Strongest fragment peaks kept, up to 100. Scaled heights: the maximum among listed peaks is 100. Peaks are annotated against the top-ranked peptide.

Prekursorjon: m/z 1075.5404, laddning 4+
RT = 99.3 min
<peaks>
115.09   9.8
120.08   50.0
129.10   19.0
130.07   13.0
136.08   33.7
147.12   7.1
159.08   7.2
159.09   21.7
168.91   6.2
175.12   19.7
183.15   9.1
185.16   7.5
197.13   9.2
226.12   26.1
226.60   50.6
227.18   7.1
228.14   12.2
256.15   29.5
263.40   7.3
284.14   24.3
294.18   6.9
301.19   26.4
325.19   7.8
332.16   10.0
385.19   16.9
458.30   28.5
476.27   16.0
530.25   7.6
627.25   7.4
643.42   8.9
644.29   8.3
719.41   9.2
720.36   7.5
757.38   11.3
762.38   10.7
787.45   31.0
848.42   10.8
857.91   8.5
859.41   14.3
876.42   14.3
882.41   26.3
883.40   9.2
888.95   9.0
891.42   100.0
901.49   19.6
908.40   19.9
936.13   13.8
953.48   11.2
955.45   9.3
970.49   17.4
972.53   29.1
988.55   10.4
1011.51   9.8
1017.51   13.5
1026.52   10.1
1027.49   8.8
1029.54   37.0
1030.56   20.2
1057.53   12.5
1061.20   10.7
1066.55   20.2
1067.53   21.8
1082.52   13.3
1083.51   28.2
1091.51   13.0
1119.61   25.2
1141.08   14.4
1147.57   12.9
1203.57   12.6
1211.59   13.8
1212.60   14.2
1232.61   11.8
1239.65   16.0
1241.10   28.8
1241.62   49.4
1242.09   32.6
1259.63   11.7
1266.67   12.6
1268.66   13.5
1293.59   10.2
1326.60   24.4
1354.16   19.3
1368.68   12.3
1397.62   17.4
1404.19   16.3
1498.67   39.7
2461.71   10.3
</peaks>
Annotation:
| m/z | ion |
|---|---|
| 147.12 | y1 +K |
| 476.27 | y4 +TVE |
| 787.45 | y7 +PTI |
| 901.49 | y8 +N |
| 972.53 | y9 +A |
| 1119.61 | y10 +F |
| 1266.67 | y11 +F |
| 888.95 | b15^2 |
| 1017.51 | b17^2 +EQ |
| 1354.16 | b23^2 |
| 936.13 | b24^3 +V |
| 129.10 | y1-18 |
| 130.07 | y2-17^2 |
| 530.25 | b9-18^2 |
| 120.08 | F immonium |
First choice: R[+0.9840]NDTM[+15.9949]ELTVTDIEKLEQVFSDPQVLNFFANPTITVEK, 20%; RN[+0.9840]DTM[+15.9949]ELTVTDIEKLEQVFSDPQVLNFFANPTITVEK, 10%

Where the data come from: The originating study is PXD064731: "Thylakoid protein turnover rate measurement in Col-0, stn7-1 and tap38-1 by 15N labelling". The biological source of the sample is Arabidopsis thaliana. Sample conditions: strain: Col-0; genotype: wild type; treatment: 15N metabolic labelling. The digesting enzyme was trypsin. Fragmentation by HCD; spectra measured on Orbitrap Exploris 240.